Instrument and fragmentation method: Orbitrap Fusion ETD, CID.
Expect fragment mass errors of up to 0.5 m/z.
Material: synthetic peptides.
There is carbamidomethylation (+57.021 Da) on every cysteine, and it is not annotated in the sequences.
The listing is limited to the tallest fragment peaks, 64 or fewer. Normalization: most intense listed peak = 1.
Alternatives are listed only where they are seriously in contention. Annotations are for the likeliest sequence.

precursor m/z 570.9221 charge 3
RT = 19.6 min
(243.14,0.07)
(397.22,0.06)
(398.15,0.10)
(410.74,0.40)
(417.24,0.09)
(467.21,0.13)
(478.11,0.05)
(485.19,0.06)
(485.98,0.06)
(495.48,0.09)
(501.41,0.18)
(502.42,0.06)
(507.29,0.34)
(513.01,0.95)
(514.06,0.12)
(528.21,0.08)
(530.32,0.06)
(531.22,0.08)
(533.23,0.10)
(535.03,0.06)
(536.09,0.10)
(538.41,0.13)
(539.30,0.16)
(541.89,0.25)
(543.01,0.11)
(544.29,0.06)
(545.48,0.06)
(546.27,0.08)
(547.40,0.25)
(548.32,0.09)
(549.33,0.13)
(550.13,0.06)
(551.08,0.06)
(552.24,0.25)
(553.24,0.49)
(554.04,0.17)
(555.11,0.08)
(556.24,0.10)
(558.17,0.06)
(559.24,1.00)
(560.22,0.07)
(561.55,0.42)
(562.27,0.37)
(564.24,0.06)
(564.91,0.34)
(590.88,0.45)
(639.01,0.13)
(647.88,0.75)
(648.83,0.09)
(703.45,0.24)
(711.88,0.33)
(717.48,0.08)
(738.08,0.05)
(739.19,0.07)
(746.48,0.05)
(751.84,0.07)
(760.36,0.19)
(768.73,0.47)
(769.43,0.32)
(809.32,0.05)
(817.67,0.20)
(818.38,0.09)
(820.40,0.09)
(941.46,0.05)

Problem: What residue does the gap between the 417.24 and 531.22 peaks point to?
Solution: The interval measures 113.98 and matches asparagine (N), residue mass 114.04.

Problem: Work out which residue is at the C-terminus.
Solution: Histidine, symbol H.

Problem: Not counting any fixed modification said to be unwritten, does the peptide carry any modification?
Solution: The answer is no.

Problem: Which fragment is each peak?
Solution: y7(2+) = 410.74, b4 = 417.24, y8(2+) = 467.21, y13(3+) = 513.01, b5 = 531.22, b10(2+) or y9-H2O(2+) = 538.41, y9(2+) = 547.40, parent-H2O(3+) = 564.91, y10(2+) = 590.88, y11-H2O(2+) = 639.01, y11(2+) = 647.88, y12(2+) = 711.88, y13(2+) = 768.73, y7 = 820.40

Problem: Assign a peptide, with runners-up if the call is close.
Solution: SSNQNSCLPSHELTH 99%

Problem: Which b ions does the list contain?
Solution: b4 and b5.

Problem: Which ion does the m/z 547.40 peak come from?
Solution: The identity of the m/z 547.40 peak is y9(2+): the last 9 residues (CLPSHELTH), charge 2+.

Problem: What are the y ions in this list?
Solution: y7, y8, y9, y10, y11, y12 and y13.